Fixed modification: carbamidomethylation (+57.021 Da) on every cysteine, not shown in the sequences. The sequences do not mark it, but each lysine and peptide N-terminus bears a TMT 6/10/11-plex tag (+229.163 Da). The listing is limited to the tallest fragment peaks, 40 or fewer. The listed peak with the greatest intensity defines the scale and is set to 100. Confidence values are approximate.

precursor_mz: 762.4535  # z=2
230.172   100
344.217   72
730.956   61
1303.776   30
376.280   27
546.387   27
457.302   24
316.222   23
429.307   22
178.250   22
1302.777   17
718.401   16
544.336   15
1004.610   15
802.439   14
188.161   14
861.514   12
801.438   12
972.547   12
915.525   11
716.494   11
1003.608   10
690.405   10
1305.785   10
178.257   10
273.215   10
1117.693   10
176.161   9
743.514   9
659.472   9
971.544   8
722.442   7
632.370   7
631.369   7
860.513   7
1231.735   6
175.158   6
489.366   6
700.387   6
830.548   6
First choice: NISSSM[+15.9949]IGLK
ID confidence: secure
Molecular formula: C60[13C]8H120N14[15N]2O20S
Monoisotopic mass: 1522.8795 Da
Mass error: +8.5 ppm
Share of listed intensity explained: 56%
Bonds covered: 9 of 9
Source protein: Outer membrane efflux protein (Dhaf_4479, B8FWI2)
Location: 213-222
Specificity: one end was not made by the enzyme
Order taken from the database: none
Identified fragments:
ion	m/z
intact tag	230.172
b1	344.217
y1	376.280
y3	546.387
b2	457.302
a1	316.222
a2	429.307
b5	718.401
b3	544.336
b6-CH4SO	801.438
y8-CH4SO	1003.608
a5	690.405
y4	659.472
b8-CH4SO	971.544
b4	631.369
y2	489.366
b5-H2O	700.387

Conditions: The specimen is from Desulfitobacterium hafniense DCB-2. Experimental condition: strain: DCB-2; material: cells; extract: OFF-Gel peptide fraction; fraction: 12. Proteolysis was carried out with trypsin. Acquisition: HCD on Orbitrap Fusion Lumos.